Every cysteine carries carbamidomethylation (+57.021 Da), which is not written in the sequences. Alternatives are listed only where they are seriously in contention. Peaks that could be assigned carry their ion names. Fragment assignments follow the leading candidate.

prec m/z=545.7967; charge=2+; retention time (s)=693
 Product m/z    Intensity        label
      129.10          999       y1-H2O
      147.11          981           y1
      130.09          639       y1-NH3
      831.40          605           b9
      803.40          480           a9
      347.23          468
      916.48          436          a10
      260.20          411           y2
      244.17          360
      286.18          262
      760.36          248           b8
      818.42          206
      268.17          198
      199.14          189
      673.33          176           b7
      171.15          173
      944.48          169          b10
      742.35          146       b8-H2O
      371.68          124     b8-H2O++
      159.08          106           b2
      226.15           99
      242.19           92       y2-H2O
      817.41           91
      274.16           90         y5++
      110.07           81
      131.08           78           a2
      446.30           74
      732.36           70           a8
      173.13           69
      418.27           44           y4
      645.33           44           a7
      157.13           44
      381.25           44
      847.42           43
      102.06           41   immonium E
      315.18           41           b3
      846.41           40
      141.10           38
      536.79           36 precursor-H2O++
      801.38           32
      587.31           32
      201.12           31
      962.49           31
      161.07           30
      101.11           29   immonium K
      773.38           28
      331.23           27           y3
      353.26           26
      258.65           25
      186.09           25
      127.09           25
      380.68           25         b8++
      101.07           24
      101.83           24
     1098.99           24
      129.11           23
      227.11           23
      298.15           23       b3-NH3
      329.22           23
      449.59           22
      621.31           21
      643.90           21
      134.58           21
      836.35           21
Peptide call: ASRSAAESALK, firm, 99%
Formula: C44H79N15O17
Calculated monoisotopic mass: 1089.5778 Da
Error: +0.9 ppm
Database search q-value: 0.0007
Order not fixed by the main ion series: A1-S2, S4-A6

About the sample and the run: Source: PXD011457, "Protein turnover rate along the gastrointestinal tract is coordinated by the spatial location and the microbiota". The sample derives from Mus musculus. The sample: fraction: SAX fraction pH 11. Proteolysis was carried out with trypsin. The method of fragmentation was HCD.